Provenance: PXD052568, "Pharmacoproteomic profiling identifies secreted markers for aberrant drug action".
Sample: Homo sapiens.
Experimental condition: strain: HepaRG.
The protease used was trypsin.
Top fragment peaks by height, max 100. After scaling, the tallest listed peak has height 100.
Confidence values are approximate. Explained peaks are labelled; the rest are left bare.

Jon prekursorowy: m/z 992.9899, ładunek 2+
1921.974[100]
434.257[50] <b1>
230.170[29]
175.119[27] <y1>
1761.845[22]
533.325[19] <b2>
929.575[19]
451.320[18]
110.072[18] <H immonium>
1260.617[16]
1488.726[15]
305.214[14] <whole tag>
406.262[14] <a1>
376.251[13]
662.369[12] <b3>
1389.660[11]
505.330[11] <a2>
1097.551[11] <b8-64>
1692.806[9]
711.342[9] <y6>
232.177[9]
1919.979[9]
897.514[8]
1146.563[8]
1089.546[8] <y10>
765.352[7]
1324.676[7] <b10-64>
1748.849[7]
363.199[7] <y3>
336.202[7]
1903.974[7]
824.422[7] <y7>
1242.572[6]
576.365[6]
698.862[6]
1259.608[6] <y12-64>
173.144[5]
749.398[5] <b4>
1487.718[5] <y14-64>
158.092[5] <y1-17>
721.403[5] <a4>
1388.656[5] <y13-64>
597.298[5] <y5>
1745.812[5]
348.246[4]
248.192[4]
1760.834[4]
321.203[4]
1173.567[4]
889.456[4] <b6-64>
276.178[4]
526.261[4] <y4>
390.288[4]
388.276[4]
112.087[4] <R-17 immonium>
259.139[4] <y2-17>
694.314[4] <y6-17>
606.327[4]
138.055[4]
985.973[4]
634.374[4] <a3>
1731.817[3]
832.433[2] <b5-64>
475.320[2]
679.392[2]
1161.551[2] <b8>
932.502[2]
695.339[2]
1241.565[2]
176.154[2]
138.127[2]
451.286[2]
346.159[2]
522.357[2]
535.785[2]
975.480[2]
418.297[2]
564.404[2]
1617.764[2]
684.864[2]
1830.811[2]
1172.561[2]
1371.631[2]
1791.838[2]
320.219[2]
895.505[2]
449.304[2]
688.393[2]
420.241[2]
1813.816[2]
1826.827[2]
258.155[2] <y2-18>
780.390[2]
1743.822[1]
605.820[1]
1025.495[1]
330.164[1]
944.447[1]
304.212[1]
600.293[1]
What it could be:
1) (tmtpro)-EVESM(ox)GAHLNAYSTR (prob. 99%)
Formula: C77[13C]7H134N22[15N]2O29S
Precursor error: +0.4 ppm
Bonds covered: 11 of 14
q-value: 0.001
Protein's organism: Homo sapiens
Neutral mass: 1983.965 Da
Residues whose order the peaks leave open: G6-H8, S13-T14